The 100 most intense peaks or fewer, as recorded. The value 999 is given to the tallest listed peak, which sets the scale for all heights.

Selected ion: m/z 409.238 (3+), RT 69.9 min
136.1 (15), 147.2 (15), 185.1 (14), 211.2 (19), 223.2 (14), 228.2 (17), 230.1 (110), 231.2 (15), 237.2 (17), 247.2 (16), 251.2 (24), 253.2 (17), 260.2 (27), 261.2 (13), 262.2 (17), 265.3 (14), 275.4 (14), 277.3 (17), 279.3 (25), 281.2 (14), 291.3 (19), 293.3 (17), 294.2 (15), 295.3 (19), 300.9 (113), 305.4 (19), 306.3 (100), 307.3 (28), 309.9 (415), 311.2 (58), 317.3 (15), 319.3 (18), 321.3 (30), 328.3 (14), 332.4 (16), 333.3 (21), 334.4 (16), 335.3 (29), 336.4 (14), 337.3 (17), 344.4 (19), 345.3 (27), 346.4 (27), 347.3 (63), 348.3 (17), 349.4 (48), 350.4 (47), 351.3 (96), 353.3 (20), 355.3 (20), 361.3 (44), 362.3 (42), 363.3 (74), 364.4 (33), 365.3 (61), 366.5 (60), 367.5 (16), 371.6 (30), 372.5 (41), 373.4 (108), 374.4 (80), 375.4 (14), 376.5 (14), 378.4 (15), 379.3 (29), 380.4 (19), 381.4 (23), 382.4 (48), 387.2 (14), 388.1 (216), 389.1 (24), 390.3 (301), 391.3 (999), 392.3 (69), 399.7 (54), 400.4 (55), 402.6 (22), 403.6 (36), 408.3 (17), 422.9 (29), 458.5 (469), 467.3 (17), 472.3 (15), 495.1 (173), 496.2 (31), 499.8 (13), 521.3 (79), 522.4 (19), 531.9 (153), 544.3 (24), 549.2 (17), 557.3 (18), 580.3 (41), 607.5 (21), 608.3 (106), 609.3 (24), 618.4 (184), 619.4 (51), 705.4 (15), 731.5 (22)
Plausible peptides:
#1 YM(ox)ALLPFVKK [99%]
Calculated mass: 1224.6941 Da; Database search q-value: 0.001; From protein: Small ribosomal subunit protein bS18 (rpsR, O51140); Residues: 87-96; Organism: Borreliella burgdorferi; Precursor neutral mass: 1224.692 Da; Order not fixed by the main ion series: F7-K10
Ion assignments: 458.5 y8²⁺, 309.9 y5²⁺, 618.4 y5, 495.1 b4, 531.9 y9²⁺, 608.3 b5, 306.3 y8³⁺, 521.3 y4, 311.2 b2, 619.4 y5 13C, 496.2 b4 13C, 422.9 y7²⁺, 609.3 b5 13C, 731.5 y6, 522.4 y4 13C

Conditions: Species sampled: Borreliella burgdorferi. Sample conditions: run type: fraction series; strain: B31-5A4; material: cell lysate; medium: BSK-II medium; extract: glycerol gradient 10-40% fraction; fraction: fraction 7. The digestion used trypsin. Spectra from LTQ Orbitrap Velos, fragmentation method CID. MS2 resolution: low (0.5 m/z tolerance).